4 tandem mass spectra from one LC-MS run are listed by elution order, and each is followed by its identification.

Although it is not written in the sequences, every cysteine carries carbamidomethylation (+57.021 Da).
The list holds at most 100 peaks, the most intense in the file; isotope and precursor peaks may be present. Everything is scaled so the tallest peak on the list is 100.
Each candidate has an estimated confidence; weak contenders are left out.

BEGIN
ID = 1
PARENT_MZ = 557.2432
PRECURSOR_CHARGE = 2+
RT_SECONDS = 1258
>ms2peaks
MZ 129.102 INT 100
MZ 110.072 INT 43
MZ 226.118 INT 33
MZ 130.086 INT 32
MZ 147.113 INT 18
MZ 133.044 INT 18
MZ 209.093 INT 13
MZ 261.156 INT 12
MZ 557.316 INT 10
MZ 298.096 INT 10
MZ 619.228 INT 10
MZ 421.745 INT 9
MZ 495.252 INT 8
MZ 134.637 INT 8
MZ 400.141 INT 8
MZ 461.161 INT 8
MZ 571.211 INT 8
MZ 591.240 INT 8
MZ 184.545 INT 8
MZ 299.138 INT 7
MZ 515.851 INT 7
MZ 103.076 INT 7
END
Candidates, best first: {"GTCHYYANK": 0.90}
Matched intensity: 65%
Backbone bonds with an ion: 3 of 8
Organism: Homo sapiens
Order not shown by the fragments: G1-Y5, Y6-A7
Peak labels: {"147.113": "y1 +K", "261.156": "y2 +N", "495.252": "y4 +YA", "619.228": "b5", "129.102": "y1-H2O", "130.086": "y1-NH3", "461.161": "int. CHY", "110.072": "imm. H", "133.044": "imm. C(cam)"}

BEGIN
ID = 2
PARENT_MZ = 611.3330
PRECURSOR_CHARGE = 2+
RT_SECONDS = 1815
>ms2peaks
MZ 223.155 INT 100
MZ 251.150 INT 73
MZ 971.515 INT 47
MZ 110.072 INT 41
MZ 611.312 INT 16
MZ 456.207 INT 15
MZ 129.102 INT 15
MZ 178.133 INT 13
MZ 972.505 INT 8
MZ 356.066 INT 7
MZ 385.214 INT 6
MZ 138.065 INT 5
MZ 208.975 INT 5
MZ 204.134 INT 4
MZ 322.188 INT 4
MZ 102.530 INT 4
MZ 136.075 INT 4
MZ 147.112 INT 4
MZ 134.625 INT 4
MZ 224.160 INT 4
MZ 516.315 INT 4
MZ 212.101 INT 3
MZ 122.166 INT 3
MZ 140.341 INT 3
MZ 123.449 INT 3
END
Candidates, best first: {"HLPGTAEIQAGK": 0.90}
Matched intensity: 78%
Backbone bonds with an ion: 4 of 11
Organism: Homo sapiens
Order not shown by the fragments: H1-L2, P3-E7, I8-A10
Peak labels: {"147.112": "y1 +K", "204.134": "y2 +G", "516.315": "y5 +IQA", "971.515": "y10", "251.150": "b2 +HL", "129.102": "y1-H2O", "223.155": "a2", "456.207": "int. PGTAE", "110.072": "imm. H", "224.160": "a2 M+1"}

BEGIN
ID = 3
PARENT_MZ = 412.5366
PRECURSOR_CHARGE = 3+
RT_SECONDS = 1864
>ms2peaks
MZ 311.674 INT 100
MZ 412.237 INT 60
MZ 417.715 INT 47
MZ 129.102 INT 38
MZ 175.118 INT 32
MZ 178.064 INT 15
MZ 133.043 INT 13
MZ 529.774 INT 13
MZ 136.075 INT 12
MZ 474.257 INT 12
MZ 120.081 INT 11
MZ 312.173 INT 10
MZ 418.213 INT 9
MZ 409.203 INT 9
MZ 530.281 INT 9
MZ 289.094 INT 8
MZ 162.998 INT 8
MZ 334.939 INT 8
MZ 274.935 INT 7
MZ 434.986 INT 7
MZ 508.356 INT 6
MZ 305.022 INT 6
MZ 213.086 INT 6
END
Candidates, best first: {"CQLPDGSFRR": 0.90}
Matched intensity: 60%
Backbone bonds with an ion: 4 of 9
Organism: Homo sapiens
Order not shown by the fragments: C1-Q2, P4-D5, G6-R9
Peak labels: {"175.118": "y1 +R", "311.674": "y5++", "417.715": "y7++ +PD", "474.257": "y8++ +L", "289.094": "b2 +CQ", "409.203": "y7-NH3++", "529.774": "y9-NH3++", "133.043": "a1", "213.086": "int. PD", "120.081": "imm. F", "312.173": "y5++ M+1", "418.213": "y7++ M+1"}

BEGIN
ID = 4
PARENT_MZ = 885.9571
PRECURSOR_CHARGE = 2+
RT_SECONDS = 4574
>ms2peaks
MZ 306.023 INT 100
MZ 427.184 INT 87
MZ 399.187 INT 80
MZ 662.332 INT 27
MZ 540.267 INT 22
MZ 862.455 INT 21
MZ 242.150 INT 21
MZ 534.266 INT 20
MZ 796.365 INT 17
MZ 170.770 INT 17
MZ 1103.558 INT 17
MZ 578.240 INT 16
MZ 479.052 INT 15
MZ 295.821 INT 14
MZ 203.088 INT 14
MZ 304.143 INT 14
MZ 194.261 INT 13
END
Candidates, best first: {"(-17.03)-QTDVLQQLSIQMANAK": 0.90}
Matched intensity: 50%
Backbone bonds with an ion: 5 of 15
Organism: Homo sapiens
Order not shown by the fragments: Q1-V4, Q6-L8, S9-I10, M12-K16
Peak labels: {"534.266": "y5", "662.332": "y6 +Q", "862.455": "y8 +SI", "427.184": "b4", "540.267": "b5 +L", "399.187": "a4"}

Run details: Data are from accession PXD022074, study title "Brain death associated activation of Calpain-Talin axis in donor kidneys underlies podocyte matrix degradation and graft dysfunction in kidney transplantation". Origin (species): Homo sapiens. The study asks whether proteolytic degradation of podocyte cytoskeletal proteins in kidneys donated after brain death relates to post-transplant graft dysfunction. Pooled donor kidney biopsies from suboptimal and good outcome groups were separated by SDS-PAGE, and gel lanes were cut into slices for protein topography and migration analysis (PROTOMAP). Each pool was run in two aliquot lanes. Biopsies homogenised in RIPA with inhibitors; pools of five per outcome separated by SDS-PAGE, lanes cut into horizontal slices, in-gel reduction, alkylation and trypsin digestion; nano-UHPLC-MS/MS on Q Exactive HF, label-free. The sample: run type: fraction series; material: kidney cortex biopsy, pooled; fraction: gel slice 05. The digesting enzyme was trypsin. Spectra were acquired on Q Exactive HF.